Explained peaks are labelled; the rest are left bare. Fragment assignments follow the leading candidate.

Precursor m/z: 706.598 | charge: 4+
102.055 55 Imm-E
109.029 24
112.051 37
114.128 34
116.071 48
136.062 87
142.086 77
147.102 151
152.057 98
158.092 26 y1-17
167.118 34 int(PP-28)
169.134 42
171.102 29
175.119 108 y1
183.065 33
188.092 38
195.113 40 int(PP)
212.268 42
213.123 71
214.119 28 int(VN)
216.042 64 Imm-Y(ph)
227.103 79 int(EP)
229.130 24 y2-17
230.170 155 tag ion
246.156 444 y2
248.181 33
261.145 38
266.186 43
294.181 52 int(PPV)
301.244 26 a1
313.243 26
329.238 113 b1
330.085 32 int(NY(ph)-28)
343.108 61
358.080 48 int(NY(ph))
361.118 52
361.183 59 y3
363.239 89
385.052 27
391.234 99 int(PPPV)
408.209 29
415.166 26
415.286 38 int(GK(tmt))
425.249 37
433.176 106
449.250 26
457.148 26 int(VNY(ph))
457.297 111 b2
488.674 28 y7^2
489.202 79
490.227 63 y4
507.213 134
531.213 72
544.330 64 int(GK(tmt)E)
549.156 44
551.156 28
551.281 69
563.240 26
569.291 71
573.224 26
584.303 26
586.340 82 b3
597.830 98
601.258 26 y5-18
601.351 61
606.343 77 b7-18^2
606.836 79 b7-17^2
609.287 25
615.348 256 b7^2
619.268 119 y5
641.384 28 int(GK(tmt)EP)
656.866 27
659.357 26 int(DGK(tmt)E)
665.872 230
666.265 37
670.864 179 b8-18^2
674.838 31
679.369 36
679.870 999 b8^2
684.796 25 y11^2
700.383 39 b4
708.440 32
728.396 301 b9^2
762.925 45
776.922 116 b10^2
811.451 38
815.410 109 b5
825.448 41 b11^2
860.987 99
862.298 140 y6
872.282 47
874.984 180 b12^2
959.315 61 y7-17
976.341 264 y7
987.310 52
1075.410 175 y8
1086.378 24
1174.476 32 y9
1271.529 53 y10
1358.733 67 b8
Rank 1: (tmt)-VQENDGK(tmt)EPPPVVNY(ph)EEDAR
Confidence in the match: 99%
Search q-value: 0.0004; Protein match: Tyrosine-protein kinase Fer (FER, P16591); Organism: Homo sapiens; Neutral mass: 2822.363 Da; Order taken from the database: G6-K7

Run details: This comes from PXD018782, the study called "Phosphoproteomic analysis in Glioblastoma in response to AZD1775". Sample source (organism): Homo sapiens. Recorded for this sample: strain: patient-derived xenograft line GBM22; material: glioblastoma xenograft tumour tissue; health: glioblastoma; method: TMT10plex labelling. Enzyme used for proteolysis: trypsin. Peptide fragmentation: HCD.